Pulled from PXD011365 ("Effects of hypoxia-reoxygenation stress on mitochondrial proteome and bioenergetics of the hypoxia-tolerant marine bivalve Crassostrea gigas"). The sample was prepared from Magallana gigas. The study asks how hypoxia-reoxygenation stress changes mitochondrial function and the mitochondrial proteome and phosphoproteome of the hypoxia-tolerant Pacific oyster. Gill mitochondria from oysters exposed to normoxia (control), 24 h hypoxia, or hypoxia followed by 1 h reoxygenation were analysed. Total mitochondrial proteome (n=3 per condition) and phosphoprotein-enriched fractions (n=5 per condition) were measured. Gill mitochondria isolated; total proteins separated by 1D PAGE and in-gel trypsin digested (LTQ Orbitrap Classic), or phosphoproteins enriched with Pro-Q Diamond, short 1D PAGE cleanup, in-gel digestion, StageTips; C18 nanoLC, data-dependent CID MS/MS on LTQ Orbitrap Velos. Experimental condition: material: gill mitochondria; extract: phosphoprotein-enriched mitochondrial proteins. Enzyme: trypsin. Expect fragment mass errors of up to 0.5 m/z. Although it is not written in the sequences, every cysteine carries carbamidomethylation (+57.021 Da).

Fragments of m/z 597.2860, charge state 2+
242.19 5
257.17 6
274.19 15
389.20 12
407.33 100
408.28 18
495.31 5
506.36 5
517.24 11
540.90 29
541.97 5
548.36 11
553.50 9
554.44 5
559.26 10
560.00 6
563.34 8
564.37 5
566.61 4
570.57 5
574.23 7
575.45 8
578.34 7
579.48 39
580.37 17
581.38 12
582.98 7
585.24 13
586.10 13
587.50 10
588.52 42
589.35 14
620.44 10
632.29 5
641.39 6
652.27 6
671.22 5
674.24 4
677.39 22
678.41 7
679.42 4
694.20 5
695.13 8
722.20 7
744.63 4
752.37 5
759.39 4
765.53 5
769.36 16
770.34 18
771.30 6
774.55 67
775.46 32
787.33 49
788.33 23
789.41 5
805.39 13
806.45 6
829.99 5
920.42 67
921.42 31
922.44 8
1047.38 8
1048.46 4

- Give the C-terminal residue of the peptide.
  K, lysine.

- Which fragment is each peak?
  407.33	y3
506.36	y4
563.34	y5
620.44	y6
677.39	y7
805.39	y8
920.42	y9
540.90	y10++
274.19	b2
389.20	b3
517.24	b4
574.23	b5
787.33	b8
1047.38	b10
671.22	b7-NH3
769.36	b8-H2O
770.34	b8-NH3
759.39	a8
588.52	precursor-H2O++
408.28	y3 isotope
678.41	y7 isotope
771.30	b8-NH3 isotope
788.33	b8 isotope
806.45	y8 isotope
921.42	y9 isotope
1048.46	b10 isotope

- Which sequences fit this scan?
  {"LCDQGGGVPYK": 0.99}